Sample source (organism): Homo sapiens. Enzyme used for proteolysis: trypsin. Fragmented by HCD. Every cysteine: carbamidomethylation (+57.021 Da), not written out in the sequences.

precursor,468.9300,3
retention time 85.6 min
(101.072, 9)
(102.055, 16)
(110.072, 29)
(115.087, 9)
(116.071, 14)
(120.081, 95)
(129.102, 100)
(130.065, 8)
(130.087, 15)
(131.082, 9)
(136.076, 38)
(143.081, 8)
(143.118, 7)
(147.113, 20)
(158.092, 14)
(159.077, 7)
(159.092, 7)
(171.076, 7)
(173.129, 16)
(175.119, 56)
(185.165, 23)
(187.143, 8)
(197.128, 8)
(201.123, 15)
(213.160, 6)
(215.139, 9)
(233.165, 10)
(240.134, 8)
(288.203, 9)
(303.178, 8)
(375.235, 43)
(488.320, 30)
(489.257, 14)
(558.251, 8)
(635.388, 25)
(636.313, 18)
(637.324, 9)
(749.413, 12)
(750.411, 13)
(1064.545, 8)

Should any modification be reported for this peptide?
No, none to report.

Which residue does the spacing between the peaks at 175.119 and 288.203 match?
Difference 113.084, in line with leucine or isoleucine (L/I) (residue mass 113.084).

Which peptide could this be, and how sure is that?
VLKENADFLSLR (confidence 90%)

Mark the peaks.
102.055,immonium E
120.081,immonium F
158.092,y1-NH3
173.129,int(LS-CO)
175.119,y1
185.165,a2
201.123,int(LS)
213.160,b2
288.203,y2
375.235,y3
488.320,y4
635.388,y5
750.411,y6
1064.545,y9

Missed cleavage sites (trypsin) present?
1, C-terminal to K3.